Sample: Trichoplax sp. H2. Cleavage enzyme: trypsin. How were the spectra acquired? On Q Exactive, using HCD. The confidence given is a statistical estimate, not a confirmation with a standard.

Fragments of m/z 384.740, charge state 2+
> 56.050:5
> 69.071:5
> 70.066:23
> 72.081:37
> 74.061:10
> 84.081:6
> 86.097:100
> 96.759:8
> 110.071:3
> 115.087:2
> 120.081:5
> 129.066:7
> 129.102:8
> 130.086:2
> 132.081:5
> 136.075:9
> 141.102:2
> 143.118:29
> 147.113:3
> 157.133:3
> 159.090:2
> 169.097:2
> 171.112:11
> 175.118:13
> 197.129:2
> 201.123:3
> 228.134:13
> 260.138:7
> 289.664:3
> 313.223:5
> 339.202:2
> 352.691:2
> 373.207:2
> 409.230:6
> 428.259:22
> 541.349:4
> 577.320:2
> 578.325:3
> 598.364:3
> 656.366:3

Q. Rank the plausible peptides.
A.
#1 AVGIPVGR, 90%

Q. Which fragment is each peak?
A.
70.066 → immonium P
72.081 → immonium V
86.097 → immonium L/I
143.118 → a2
171.112 → b2
175.118 → y1
197.129 → internal PV
228.134 → b3
428.259 → y4
541.349 → y5
598.364 → y6

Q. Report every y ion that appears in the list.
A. y1, y4, y5 and y6.

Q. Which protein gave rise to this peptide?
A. phosphatidate phosphatase (TRIADDRAFT_64321, B3SA39, Trichoplax adhaerens), residues 709 to 716.

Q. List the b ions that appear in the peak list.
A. b2 and b3.